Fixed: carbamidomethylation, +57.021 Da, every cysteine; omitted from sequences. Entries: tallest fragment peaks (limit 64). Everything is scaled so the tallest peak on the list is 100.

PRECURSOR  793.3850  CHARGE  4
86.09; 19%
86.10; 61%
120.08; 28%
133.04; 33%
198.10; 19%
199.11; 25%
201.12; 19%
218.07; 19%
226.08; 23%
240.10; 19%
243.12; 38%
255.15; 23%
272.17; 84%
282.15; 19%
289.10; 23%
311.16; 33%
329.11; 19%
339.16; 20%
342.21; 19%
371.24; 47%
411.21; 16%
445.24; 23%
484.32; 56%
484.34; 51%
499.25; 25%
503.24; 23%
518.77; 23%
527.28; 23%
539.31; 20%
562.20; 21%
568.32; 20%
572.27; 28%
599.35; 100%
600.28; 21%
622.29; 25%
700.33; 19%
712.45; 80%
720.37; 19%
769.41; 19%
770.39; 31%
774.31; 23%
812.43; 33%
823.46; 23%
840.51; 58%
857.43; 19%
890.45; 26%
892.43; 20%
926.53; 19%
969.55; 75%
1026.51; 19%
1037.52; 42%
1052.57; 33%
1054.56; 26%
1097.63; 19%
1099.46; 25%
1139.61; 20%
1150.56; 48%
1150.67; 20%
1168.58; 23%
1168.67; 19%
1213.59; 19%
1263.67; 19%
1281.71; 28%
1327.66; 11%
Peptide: QNIAETLHFLLCGASNGSCQEQIDLVPR (high)
Modifications: only the fixed ones | Elemental formula: C134H216N40O45S2 | Calculated mass: 3169.5285 Da | Explained intensity: 43% | Bond coverage: 7 of 27 | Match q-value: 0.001 | Protein: E3 ubiquitin-protein ligase TRIP12 (TRIP12, Q14669) | Taxon: Homo sapiens | Precursor neutral mass: 3169.511 Da | Residues the ladder does not order: Q1-Q20, P27-R28
Identified fragments: 272.17 is y2 +PR | 371.24 is y3 +V | 484.32 is y4 +L | 599.35 is y5 +D | 712.45 is y6 +I | 840.51 is y7 +Q | 969.55 is y8 +E | 255.15 is y2-NH3 | 823.46 is y7-NH3 | 1327.66 is y11-NH3 | 339.16 is b3-NH3 | 890.45 is b8-NH3 | 445.24 is b8-H2O++ | 1037.52 is b9-NH3 | 518.77 is b9-H2O++ | 1263.67 is b11-NH3 | 342.21 is internal-IDL | 499.25 is internal-QEQI | 120.08 is immonium F | 133.04 is immonium C(cam)

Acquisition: Species: Homo sapiens. Sample details: material: induced pluripotent stem cells; strain: 32R1-P32. Digestion protease: trypsin. Measurements were performed with TripleTOF 5600 as the instrument.